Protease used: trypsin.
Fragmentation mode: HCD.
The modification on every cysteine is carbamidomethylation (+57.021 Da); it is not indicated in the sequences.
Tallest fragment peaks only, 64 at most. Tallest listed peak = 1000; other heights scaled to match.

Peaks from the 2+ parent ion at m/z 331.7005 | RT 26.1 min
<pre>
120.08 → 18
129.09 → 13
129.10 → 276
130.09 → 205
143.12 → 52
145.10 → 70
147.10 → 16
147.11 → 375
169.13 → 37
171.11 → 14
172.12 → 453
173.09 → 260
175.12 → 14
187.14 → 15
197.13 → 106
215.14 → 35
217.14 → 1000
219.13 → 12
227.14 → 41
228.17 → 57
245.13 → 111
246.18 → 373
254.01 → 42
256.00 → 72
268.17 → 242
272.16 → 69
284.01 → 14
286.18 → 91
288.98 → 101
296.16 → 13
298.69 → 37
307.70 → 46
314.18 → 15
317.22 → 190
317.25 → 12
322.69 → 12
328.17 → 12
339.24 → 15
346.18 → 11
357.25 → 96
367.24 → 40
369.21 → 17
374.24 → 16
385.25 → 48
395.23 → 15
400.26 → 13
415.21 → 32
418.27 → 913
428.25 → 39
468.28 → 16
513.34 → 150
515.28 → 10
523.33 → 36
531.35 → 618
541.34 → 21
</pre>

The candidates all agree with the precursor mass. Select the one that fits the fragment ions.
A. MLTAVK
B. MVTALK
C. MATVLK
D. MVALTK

A = MLTAVK.

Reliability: 99%
Interpreted peaks:
- 129.10: y1-H2O+
- 130.09: y1-NH3+
- 143.12: int. AV-CO
- 145.10: int. TA-CO
- 147.11: y1+
- 171.11: int. AV
- 173.09: int. TA
- 187.14: int. LT-CO
- 197.13: int. LT-H2O
- 215.14: int. LT
- 217.14: a2+
- 228.17: y2-H2O+
- 245.13: b2+
- 246.18: y2+
- 268.17: int. LTA-H2O
- 272.16: int. TAV
- 286.18: int. LTA
- 317.22: y3+
- 322.69: p-H2O++
- 328.17: b3-H2O+
- 346.18: b3+
- 385.25: int. LTAV
- 400.26: y4-H2O+
- 418.27: y4+
- 513.34: y5-H2O+
- 531.35: y5+